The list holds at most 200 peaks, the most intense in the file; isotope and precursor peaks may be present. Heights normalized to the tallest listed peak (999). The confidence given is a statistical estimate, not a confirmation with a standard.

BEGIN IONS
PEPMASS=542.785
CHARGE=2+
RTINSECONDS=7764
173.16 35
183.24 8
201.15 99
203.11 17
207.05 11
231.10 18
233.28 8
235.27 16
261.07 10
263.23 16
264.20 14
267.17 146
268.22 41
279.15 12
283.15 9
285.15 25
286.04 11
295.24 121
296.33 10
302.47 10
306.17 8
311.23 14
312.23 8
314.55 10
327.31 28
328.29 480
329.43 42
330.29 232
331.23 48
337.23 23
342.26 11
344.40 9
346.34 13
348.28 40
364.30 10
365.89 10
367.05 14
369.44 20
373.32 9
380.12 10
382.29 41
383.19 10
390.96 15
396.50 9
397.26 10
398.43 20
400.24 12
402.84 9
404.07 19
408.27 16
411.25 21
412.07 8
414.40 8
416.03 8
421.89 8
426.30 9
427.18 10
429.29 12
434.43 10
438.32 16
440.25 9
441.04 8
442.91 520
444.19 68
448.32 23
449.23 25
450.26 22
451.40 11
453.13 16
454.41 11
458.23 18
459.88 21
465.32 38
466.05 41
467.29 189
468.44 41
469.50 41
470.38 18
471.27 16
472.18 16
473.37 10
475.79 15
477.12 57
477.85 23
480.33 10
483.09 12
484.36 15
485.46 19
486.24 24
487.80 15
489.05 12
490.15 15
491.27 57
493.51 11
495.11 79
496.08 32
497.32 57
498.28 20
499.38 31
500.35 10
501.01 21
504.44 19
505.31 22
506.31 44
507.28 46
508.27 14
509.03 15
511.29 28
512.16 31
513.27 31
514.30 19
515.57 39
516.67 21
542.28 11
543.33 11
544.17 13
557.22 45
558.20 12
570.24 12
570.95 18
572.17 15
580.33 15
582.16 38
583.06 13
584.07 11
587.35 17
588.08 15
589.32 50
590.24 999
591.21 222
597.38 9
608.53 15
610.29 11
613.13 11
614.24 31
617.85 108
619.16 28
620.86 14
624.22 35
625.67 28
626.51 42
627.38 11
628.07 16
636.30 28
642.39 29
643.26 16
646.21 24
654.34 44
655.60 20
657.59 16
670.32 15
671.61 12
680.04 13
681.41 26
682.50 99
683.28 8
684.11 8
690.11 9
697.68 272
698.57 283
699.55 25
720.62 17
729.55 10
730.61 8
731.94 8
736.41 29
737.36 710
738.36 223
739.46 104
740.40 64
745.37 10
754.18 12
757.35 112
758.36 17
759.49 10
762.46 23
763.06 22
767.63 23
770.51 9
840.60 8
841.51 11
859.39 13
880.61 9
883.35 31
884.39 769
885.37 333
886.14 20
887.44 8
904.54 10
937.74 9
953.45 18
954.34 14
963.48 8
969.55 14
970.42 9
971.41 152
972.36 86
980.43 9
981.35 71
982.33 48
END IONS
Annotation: 328.29 (y2), 590.24 (y4), 737.36 (y5), 884.39 (y6), 442.91 (y6²⁺), 971.41 (y7), 201.15 (b2), 348.28 (b3), 642.39 (b5), 757.35 (b6), 330.29 (b3-H2O), 624.22 (b5-H2O), 173.16 (a2), 591.21 (y4+i), 643.26 (b5+i), 738.36 (y5+i), 758.36 (b6+i), 885.37 (y6+i), 972.36 (y7+i)
Interpretation: LSFFFDFR(+6) - high
Calculated mass: 1083.5485 Da | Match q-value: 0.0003 | Source protein: Fatty acid synthase (FASN, P49327) | Protein positions: 144-151 | Measured neutral mass: 1083.555 Da | Order not shown by the fragments: F7-R8

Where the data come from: Sample source (organism): Homo sapiens. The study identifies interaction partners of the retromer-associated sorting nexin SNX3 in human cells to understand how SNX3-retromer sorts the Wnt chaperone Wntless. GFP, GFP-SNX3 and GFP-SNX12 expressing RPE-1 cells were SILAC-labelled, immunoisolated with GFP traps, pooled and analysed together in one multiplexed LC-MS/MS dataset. Digest: trypsin. For these measurements the instrument was LTQ Orbitrap Velos and fragmentation was done by CID. Fragment masses are of low resolution, good to about 0.5 m/z.